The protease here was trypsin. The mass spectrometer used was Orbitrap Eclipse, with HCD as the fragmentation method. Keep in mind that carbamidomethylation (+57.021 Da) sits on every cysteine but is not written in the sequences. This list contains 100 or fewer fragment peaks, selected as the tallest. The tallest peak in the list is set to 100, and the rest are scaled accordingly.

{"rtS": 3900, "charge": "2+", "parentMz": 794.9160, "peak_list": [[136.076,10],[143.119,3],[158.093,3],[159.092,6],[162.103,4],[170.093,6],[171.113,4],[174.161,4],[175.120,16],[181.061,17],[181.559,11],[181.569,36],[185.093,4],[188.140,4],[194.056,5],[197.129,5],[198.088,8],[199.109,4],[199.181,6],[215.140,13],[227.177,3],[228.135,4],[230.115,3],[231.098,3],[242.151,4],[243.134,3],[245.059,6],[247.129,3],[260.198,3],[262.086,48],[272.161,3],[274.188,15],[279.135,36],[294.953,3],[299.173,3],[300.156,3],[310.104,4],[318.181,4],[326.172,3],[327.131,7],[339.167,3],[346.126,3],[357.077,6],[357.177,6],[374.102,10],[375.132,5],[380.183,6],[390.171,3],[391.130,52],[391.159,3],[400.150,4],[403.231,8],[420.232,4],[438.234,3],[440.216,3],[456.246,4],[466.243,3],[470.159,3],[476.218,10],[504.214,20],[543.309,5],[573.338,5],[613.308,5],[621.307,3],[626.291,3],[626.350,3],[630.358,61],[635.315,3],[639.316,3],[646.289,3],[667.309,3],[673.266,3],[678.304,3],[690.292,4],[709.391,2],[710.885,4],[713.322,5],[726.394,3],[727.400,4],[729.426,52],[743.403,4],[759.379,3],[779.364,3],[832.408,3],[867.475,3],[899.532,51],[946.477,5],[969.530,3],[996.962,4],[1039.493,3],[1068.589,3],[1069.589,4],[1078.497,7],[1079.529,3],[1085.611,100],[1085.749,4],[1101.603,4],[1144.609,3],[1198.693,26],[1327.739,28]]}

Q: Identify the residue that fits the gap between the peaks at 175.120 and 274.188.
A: The gap comes to 99.068. The residue that fits is valine (V), residue mass 99.068.

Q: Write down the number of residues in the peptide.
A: Number of residues: 12.

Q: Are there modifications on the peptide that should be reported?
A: Yes - oxidation on M2, acetylation on K6 and acetylation on K9.

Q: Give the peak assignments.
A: y1 +R (175.120), y2 +V (274.188), y3 +E (403.231), y4 +K[+42.0106] (573.338), y5 +G (630.358), y6 +V (729.426), y7 +K[+42.0106] (899.532), y8 +W (1085.611), y8 2+ (543.309), y9 +I (1198.693), y10 +E (1327.739), b2 +NM[+15.9949] (262.086), b3 +E (391.130), b4 +I (504.214), b5 +W (690.292), y1-NH3 (158.093), y8-NH3 (1068.589), b2-CH4SO (198.088), b2-NH3 (245.059), b3-CH4SO (327.131), b3-NH3 (374.102), b4-CH4SO (440.216), b5-CH4SO (626.291), b5-NH3 (673.266), a4 (476.218), EI-CO internal (215.140), GK[+42.0106] internal (228.135), EI internal (243.134), K[+42.0106]E-CO internal (272.161), K[+42.0106]E internal (300.156), GK[+42.0106]E-H2O internal (339.167), GK[+42.0106]E internal (357.177), M[+15.9949]EI internal (390.171), VGK[+42.0106]E internal (456.246), immonium K(ac) (143.119), immonium W (159.092), y8-NH3 M+1 (1069.589)

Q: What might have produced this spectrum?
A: NM[+15.9949]EIWK[+42.0106]VGK[+42.0106]EVR
Est. probability: 0.90